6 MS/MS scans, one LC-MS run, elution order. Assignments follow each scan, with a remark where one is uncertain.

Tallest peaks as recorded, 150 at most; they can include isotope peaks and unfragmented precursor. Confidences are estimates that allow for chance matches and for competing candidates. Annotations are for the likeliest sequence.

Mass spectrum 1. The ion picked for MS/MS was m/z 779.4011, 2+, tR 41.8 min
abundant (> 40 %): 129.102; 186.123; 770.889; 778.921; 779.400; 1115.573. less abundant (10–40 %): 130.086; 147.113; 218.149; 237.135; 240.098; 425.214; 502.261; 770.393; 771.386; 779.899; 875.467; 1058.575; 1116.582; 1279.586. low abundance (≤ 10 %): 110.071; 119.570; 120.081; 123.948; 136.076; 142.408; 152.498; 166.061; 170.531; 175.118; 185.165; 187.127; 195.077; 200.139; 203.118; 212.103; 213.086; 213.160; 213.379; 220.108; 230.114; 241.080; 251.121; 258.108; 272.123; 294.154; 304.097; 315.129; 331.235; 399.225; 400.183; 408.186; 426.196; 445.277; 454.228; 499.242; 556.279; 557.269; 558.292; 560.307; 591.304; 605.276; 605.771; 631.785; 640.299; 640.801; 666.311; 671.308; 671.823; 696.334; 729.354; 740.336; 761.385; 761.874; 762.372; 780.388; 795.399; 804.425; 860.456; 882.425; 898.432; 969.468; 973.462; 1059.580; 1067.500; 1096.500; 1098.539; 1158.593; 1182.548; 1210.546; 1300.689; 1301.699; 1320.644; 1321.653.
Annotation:
129.102	y1-H2O
130.086	y1-NH3
147.113	y1
186.123	GK internal
187.127	GK internal+i
200.139	y2-H2O
218.149	y2
230.114	a2
240.098	b2-H2O
241.080	b2-NH3
258.108	b2
315.129	b3
331.235	y3
425.214	b4-H2O
426.196	b4-NH3
445.277	y4
556.279	PE[+14.0157]AML internal
557.269	b10²⁺
558.292	y10²⁺
560.307	y5
605.276	b11-H2O²⁺
666.311	b6-NH3
671.308	PE[+14.0157]AMLD internal
770.393	prec-H2O²⁺
770.889	prec-NH3²⁺
771.386	prec-NH3²⁺+i
779.400	prec²⁺
779.899	prec²⁺+i
804.425	y7
875.467	y8
1096.500	b10-NH3
1098.539	y10-NH3
1115.573	y10
1116.582	y10+i
1210.546	b11-NH3
1300.689	y12
1301.699	y12+i
Shortlist:
1. QEGKPE[+14.0157]AMLDNIAK (90%)
Calculated mass: 1556.7868 Da
Protein match: Elongation factor Ts (tsf, A0A223V2B5)

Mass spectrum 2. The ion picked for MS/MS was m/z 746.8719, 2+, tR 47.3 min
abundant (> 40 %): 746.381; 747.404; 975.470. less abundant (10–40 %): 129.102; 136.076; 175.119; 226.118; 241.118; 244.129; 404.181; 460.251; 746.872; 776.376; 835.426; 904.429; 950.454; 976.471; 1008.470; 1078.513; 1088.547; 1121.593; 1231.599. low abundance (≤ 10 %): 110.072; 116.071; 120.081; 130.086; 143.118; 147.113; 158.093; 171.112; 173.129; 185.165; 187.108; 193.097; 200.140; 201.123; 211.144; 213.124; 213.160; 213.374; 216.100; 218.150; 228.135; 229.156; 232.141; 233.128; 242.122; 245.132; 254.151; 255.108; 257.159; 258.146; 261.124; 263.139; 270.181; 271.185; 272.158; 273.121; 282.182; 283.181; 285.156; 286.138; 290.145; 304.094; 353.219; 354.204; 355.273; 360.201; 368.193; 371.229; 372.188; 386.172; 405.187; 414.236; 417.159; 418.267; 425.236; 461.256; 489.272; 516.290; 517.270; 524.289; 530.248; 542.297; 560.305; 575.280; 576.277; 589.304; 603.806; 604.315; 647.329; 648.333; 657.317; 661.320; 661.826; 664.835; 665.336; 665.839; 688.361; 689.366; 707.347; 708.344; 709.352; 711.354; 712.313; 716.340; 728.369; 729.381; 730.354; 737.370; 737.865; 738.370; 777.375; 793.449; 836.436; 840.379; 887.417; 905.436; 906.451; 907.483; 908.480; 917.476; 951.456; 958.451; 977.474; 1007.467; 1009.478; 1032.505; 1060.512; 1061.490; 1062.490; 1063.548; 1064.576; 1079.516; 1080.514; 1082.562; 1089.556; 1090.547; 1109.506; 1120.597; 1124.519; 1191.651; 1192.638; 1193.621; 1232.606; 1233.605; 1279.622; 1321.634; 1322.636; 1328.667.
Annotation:
120.081	immonium F
143.118	a2
158.093	y1-NH3
171.112	b2
175.119	y1
258.146	a3
273.121	y2-NH3
286.138	b3
290.145	y2
372.188	y3-NH3
414.236	b4
460.251	y4
461.256	y4+i
542.297	b5
575.280	y5
603.806	y10²⁺
657.317	b6
661.320	y11²⁺
661.826	y11²⁺+i
688.361	y6
689.366	y6+i
737.370	prec-H2O²⁺
737.865	prec-NH3²⁺
738.370	prec-NH3²⁺+i
835.426	y7
836.436	y7+i
917.476	b8
950.454	y8
951.456	y8+i
1032.505	b9
1060.512	y9-H2O
1061.490	y9-NH3
1062.490	y9-NH3+i
1078.513	y9
1079.516	y9+i
1080.514	y9+2i
1321.634	y11
1322.636	y11+i
Shortlist:
1. AVDKQDFLDAVDR isolated at M+1 (99%)
Calculated mass: 1490.7365 Da

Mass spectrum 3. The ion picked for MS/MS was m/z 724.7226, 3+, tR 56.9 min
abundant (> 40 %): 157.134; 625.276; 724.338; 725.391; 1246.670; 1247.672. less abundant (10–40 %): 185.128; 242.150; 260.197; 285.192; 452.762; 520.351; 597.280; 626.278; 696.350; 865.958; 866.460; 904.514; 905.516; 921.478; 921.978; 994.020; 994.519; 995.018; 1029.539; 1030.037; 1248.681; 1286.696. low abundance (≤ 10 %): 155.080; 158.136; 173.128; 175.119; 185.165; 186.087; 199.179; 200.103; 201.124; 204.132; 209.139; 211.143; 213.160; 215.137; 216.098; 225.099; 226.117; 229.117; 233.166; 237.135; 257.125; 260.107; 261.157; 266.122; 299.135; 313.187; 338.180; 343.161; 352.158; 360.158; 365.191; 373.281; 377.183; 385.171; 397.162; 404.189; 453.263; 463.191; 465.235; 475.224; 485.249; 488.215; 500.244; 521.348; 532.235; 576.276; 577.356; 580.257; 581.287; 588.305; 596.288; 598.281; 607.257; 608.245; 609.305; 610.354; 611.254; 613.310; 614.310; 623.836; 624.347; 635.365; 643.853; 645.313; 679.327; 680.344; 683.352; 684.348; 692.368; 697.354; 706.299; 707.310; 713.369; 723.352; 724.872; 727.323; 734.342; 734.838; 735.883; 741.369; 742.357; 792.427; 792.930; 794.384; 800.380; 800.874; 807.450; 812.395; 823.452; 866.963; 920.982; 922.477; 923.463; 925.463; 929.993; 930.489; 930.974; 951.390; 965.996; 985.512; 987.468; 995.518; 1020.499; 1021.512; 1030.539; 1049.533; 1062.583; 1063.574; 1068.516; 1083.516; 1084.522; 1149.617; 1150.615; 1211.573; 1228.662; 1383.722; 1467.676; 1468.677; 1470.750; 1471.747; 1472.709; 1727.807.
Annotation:
157.134	a2
158.136	a2+i
173.128	LS-CO internal
185.128	b2
200.103	AQ internal
201.124	LS internal
225.099	SH internal
233.166	FL-CO internal
242.150	b3
257.125	GAQ internal
260.197	y2
261.157	FL internal
285.192	a4
313.187	b4
338.180	LSH internal
343.161	PSGT internal
373.281	y3
385.171	PTAD internal
452.762	y8²⁺
453.263	y8²⁺+i
485.249	FLSH internal
520.351	y4
623.836	y12²⁺
692.368	y13²⁺
735.883	y14²⁺
792.427	y15²⁺
792.930	y15²⁺+i
865.958	y16²⁺
866.460	y16²⁺+i
866.963	y16²⁺+2i
904.514	y8
905.516	y8+i
920.982	y17-H2O²⁺
921.478	y17-NH3²⁺
921.978	y17-NH3²⁺+i
922.477	y17-NH3²⁺+2i
929.993	y17²⁺
930.489	y17²⁺+i
985.512	y19-NH3²⁺
994.020	y19²⁺
994.519	y19²⁺+i
995.018	y19²⁺+2i
995.518	y19²⁺+3i
1029.539	y20²⁺
1030.037	y20²⁺+i
1030.539	y20²⁺+2i
1062.583	y10
1149.617	y11
1150.615	y11+i
1228.662	y12-H2O
1246.670	y12
1247.672	y12+i
1248.681	y12+2i
1383.722	y13
1470.750	y14
1471.747	y14+i
Shortlist:
1. LAGAQFLSHPSGTPTADFIIK isolated at M+1 (99%)
Calculated mass: 2170.1423 Da

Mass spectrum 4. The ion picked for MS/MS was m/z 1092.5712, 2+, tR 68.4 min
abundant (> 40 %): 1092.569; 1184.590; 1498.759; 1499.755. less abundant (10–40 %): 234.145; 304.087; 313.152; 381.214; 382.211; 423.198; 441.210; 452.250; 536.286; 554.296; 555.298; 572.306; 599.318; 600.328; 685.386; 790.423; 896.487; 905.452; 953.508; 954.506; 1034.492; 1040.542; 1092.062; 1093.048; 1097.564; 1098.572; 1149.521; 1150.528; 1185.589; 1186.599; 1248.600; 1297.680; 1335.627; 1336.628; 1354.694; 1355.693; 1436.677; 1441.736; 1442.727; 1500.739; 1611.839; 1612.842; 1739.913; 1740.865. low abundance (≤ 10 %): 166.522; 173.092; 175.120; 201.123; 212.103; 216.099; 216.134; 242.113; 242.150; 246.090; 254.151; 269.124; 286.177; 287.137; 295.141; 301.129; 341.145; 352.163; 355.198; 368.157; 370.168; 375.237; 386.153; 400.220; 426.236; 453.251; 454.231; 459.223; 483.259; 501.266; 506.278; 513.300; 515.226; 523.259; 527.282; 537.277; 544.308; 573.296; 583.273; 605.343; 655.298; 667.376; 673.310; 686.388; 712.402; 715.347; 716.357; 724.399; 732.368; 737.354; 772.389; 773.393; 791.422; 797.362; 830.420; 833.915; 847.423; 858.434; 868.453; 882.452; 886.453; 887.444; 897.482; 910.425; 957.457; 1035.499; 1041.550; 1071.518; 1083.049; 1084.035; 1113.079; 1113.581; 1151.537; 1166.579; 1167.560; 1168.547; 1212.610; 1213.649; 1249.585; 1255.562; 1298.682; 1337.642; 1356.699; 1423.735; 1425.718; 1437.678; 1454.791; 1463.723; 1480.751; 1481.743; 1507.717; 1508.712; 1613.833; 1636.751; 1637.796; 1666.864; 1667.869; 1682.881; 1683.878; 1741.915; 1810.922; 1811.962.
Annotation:
173.092	b2
201.123	LS internal
216.099	SAG internal
216.134	y2-H2O
234.145	y2
242.113	SGP internal
242.150	GAL internal
286.177	b3
287.137	SAGA internal
355.198	b4-H2O
381.214	y3
426.236	b5-H2O
452.250	y4
453.251	y4+i
483.259	b6-H2O
501.266	b6
544.308	a7
554.296	b7-H2O
555.298	b7-H2O+i
572.306	b7
599.318	y5
667.376	b8-H2O
685.386	b8
686.388	b8+i
712.402	y6
724.399	b9-H2O
868.453	b11-H2O
886.453	b11
896.487	y8
897.482	y8+i
953.508	y9
954.506	y9+i
1040.542	y10
1041.550	y10+i
1097.564	y11
1098.572	y11+i
1166.579	y12-H2O
1167.560	y12-NH3
1184.590	y12
1185.589	y12+i
1186.599	y12+2i
1212.610	b15-H2O
1297.680	y13
1298.682	y13+i
1354.694	y14
1355.693	y14+i
1356.699	y14+2i
1423.735	y15-H2O
1441.736	y15
1442.727	y15+i
1480.751	y16-H2O
1481.743	y16-H2O+i
1498.759	y16
1499.755	y16+i
1611.839	y17
1612.842	y17+i
1613.833	y17+2i
1682.881	y18
1683.878	y18+i
1739.913	y19
1810.922	y20
Shortlist:
1. TALSAGALGSGISGSGPSIFAFSK isolated at M+1 (99%)
Calculated mass: 2182.1270 Da

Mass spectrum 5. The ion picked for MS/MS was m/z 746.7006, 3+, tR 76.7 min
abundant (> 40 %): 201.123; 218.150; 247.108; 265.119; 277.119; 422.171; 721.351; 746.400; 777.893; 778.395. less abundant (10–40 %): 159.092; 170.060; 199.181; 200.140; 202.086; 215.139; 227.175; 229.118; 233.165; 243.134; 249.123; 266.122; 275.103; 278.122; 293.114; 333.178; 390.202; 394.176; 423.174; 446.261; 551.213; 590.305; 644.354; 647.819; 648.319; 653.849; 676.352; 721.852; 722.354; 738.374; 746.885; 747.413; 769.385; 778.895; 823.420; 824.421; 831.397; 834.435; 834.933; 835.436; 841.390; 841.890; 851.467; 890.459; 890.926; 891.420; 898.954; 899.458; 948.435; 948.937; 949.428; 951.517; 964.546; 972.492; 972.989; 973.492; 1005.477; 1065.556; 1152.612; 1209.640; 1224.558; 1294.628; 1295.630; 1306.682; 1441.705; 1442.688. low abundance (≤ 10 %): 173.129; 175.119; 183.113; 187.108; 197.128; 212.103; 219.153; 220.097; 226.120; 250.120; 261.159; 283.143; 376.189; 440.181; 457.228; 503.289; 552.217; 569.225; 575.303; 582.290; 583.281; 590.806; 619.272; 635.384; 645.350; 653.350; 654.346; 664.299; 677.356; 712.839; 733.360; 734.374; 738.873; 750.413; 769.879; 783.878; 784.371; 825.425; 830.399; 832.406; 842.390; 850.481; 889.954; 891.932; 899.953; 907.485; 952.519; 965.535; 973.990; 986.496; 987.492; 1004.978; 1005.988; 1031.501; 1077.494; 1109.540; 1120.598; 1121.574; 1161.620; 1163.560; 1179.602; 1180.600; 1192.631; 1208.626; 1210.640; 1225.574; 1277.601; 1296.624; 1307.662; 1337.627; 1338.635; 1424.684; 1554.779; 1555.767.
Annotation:
199.181	IL-CO internal
200.140	y2-H2O
201.123	y2-NH3
215.139	EI-CO internal
218.150	y2
219.153	y2+i
227.175	IL internal
229.118	LD internal
233.165	LF-CO internal
243.134	EI internal
249.123	FT internal
261.159	LF internal
265.119	a2
266.122	a2+i
275.103	b2-H2O
277.119	FE internal
278.122	FE internal+i
293.114	b2
333.178	y3
376.189	LFD internal
390.202	FEI internal
422.171	b3-H2O
423.174	b3-H2O+i
440.181	b3
446.261	y4
503.289	FEIL internal
551.213	b4-H2O
552.217	b4-H2O+i
569.225	b4
575.303	y5
590.305	y10²⁺
590.806	y10²⁺+i
647.819	y11²⁺
648.319	y11²⁺+i
664.299	b5-H2O
676.352	y6
677.356	y6+i
712.839	y12-NH3²⁺
721.351	y12²⁺
721.852	y12²⁺+i
722.354	y12²⁺+2i
769.385	y13-NH3²⁺
777.893	y13²⁺
778.395	y13²⁺+i
778.895	y13²⁺+2i
823.420	y7
824.421	y7+i
825.425	y7+2i
831.397	b13²⁺
834.435	y14²⁺
834.933	y14²⁺+i
835.436	y14²⁺+2i
889.954	y15-H2O²⁺
890.459	y15-H2O²⁺+i
898.954	y15²⁺
899.458	y15²⁺+i
899.953	y15²⁺+2i
951.517	y8
952.519	y8+i
972.492	y16²⁺
972.989	y16²⁺+i
973.492	y16²⁺+2i
973.990	y16²⁺+3i
1065.556	y9
1179.602	y10
1180.600	y10+i
1277.601	y11-NH3
1294.628	y11
1295.630	y11+i
1296.624	y11+2i
1441.705	y12
1554.779	y13
Shortlist:
1. EYFEILFDNNKFTELDAK isolated at M+2 (99%)
Calculated mass: 2235.0736 Da

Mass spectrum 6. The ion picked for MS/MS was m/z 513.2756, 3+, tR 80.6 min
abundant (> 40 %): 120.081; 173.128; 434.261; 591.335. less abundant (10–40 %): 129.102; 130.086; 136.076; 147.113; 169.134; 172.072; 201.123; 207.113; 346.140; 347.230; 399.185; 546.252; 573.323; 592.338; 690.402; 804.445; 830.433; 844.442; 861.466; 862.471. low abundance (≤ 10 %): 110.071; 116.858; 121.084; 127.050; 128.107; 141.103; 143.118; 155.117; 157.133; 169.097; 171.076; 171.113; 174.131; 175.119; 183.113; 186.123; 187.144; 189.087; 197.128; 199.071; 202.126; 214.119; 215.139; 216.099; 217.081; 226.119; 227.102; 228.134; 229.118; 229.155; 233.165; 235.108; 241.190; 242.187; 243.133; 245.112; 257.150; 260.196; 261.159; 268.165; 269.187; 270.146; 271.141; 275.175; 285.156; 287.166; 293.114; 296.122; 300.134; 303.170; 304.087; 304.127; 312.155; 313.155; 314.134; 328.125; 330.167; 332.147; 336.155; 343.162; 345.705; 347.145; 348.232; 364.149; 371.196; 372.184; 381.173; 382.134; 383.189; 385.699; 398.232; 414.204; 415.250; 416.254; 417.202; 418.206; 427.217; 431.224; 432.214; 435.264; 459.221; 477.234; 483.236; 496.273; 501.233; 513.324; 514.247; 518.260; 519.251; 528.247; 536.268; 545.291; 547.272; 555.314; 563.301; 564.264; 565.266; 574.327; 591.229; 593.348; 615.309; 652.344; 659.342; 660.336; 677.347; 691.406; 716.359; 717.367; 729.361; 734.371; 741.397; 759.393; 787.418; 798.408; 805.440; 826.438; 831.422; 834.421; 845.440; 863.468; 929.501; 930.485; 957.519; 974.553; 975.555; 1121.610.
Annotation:
120.081	immonium F
121.084	immonium F+i
129.102	y1-H2O
130.086	y1-NH3
147.113	y1
173.128	a2
174.131	a2+i
183.113	b2-H2O
201.123	b2
202.126	b2+i
242.187	y2-H2O
260.196	y2
271.141	GNV internal
285.156	LGN internal
312.155	b3-H2O
313.155	b3-H2O+i
330.167	b3
343.162	NVE internal
346.140	ESF-H2O internal
347.145	ESF-H2O internal+i
347.230	y3
348.232	y3+i
364.149	ESF internal
399.185	b4-H2O
417.202	b4
418.206	b4+i
477.234	LESF internal
536.268	a5
546.252	b5-H2O
564.264	b5
565.266	b5+i
659.342	b6-H2O
660.336	y12-NH3²⁺
677.347	b6
716.359	b7-H2O
717.367	b7-H2O+i
734.371	b7
Shortlist:
1. SLESFLGNVENSLK isolated at M+1 (80%)
2. SLESFLGNVEN[+0.9840]SLK (5%)
Deamidation and a 13C precursor both add about 1 Da.
Protein match: DNA-binding protein HU-beta (SAMN05192540_2874, A0A1H4RI68)

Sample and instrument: Species of origin: Maribacter sp. MAR_2009_72. The proteins were cleaved with trypsin. MS instrument: Q Exactive HF | fragmentation: HCD.